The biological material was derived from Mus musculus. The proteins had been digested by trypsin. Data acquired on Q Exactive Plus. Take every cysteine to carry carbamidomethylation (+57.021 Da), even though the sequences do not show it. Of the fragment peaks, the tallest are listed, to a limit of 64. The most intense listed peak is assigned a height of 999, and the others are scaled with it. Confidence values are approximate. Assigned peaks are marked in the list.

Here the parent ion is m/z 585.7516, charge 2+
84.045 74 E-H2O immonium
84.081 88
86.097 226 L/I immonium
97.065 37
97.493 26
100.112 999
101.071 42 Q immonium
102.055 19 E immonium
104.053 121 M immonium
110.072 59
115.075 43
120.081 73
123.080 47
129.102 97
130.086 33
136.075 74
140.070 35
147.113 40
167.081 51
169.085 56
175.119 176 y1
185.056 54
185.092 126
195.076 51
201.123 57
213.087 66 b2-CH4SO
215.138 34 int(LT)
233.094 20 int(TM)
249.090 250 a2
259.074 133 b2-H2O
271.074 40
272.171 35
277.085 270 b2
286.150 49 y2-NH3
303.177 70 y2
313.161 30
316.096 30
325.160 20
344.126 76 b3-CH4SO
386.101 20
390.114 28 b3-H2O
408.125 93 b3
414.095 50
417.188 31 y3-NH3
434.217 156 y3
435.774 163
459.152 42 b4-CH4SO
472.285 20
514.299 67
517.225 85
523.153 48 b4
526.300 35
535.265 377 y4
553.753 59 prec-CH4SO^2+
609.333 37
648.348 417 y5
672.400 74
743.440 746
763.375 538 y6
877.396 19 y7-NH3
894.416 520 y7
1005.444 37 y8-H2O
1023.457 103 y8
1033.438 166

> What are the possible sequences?
M(ox)EMDLTMQR [secure]

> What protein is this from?
E3 ubiquitin-protein ligase TRIM21 (Trim21, Q62191), residues 160 to 168.

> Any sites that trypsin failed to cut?
No.

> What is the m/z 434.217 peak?
The annotation at m/z 434.217 is y3, which stands for the last 3 residues (MQR), charge 1+.

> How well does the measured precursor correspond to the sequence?
The theoretical value, m/z 585.7512, yields a relative error of +0.6 ppm.